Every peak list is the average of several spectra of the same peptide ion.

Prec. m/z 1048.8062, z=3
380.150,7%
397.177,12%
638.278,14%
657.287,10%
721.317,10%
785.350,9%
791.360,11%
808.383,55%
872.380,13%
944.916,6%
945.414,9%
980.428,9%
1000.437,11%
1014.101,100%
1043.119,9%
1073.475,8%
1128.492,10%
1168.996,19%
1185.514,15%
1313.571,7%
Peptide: GGPNAPSQVPSYAYNEAQGAGGAQSFYDGQR (prob. 0.90)
Modified residues: none; Molecular formula: C135H194N40O48; Intensity explained: 62%; Bonds covered: 10 of 30; Residues whose order the peaks leave open: G1-A5, P6-V9, P10-A17, G19-A20, G22-A23, Y27-R31
Peaks accounted for:
- 380.150: b5-NH3
- 397.177: b5
- 638.278: y5
- 657.287: y13++
- 721.317: y14++
- 785.350: y6
- 791.360: b9-NH3
- 808.383: b9
- 872.380: y7
- 1000.437: y8
- 1043.119: p-NH3+++
- 1128.492: y10
- 1168.996: y22++
- 1185.514: y11
- 1313.571: y13

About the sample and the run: Source species: Zea mays. Frag. method: CID.